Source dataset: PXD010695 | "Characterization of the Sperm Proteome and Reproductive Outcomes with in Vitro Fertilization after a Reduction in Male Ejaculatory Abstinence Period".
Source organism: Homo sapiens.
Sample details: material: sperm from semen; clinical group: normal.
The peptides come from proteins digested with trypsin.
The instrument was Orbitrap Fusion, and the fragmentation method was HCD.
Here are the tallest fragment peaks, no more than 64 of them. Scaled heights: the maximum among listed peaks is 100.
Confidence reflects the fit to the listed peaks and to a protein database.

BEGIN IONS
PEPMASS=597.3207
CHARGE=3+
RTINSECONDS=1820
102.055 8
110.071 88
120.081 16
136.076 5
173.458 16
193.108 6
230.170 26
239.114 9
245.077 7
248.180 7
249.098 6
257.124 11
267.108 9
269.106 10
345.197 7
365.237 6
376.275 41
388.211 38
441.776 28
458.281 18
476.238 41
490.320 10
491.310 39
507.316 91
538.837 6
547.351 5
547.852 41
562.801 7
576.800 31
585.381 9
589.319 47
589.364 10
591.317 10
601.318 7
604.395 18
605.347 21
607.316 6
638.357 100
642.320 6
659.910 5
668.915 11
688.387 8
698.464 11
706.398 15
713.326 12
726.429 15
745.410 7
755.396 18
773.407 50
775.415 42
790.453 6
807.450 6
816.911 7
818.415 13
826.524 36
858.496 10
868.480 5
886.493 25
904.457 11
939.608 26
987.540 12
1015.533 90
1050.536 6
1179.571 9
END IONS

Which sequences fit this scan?
[TMT6plex]-MDLPSLEHMMK[TMT6plex]
Confidence in the match: 99%

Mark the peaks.
imm(E) 102.055; imm(H) 110.071; tag ion 230.170; int(EH-CO) 239.114; int(EH-H2O) 249.098; int(EH) 267.108; int(HM) 269.106; y1 376.275; y4++ 388.211; b2 476.238; y2 507.316; b8++ 576.800; b3 589.319; p-H2O+++ 591.317; y8++ 601.318; y3 638.357; b9++ 642.320; a5 745.410; b5-H2O 755.396; b5 773.407; y4 775.415; a6 858.496; b6-H2O 868.480; b6 886.493; y5 904.457; a7 987.540; b7 1015.533

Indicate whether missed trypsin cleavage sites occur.
No, none.

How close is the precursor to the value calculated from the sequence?
Theoretical m/z = 597.3187, thus error = +3.4 ppm.

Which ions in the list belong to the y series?
y1, y2, y3, y4, y5 and y8.

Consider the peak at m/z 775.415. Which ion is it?
Assignment for m/z 775.415: y4, i.e. the last 4 residues (HMMK), charge 1+.